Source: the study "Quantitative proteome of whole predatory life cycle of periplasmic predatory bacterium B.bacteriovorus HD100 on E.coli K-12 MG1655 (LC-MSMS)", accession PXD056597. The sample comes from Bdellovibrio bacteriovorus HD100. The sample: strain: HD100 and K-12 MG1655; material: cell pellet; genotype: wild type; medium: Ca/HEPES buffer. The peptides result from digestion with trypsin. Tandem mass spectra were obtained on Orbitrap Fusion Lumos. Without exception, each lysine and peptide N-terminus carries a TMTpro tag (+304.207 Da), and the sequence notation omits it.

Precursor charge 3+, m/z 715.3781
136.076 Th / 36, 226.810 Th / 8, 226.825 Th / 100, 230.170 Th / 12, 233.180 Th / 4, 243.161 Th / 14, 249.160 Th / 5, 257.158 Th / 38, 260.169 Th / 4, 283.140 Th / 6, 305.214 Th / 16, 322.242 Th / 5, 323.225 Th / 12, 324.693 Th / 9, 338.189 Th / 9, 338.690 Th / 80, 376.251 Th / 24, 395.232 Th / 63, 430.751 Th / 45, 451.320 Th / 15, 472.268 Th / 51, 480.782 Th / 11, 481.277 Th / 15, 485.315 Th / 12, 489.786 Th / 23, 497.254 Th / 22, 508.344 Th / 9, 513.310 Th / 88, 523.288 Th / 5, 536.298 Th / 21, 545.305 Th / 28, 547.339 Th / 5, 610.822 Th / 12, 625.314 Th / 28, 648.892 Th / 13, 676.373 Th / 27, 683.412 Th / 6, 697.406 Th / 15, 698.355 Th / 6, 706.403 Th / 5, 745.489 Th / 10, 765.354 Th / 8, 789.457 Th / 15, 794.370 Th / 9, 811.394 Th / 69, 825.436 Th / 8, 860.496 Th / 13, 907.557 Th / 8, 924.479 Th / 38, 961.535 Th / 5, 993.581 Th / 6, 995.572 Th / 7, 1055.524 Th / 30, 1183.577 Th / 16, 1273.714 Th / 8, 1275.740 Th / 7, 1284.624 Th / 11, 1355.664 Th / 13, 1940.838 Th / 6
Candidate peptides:
1. AHYLATQMIWQANHR	99%
Mods: only the fixed ones
Formula: C90[13C]7H147N27[15N]2O24S
Calculated monoisotopic mass: 2143.1070 Da
Mass error: +2.5 ppm
Matched intensity: 69%
Organism: Bdellovibrio bacteriovorus
Observed mass: 2143.112 Da
Peak assignments:
| m/z | ion |
|---|---|
| 136.076 | Imm-Y |
| 257.158 | b2++ |
| 305.214 | tag ion |
| 338.690 | b3++ |
| 376.251 | b1 |
| 395.232 | b4++ |
| 430.751 | b5++ |
| 472.268 | b6-H2O++ |
| 481.277 | b6++ |
| 485.315 | a2 |
| 497.254 | y4 |
| 513.310 | b2 |
| 536.298 | b7-H2O++ |
| 545.305 | b7++ |
| 610.822 | b8++ |
| 625.314 | y5 |
| 676.373 | b3 |
| 789.457 | b4 |
| 794.370 | y6-NH3 |
| 811.394 | y6 |
| 860.496 | b5 |
| 924.479 | y7 |
| 961.535 | b6 |
| 1055.524 | y8 |
| 1183.577 | y9 |
| 1284.624 | y10 |
| 1355.664 | y11 |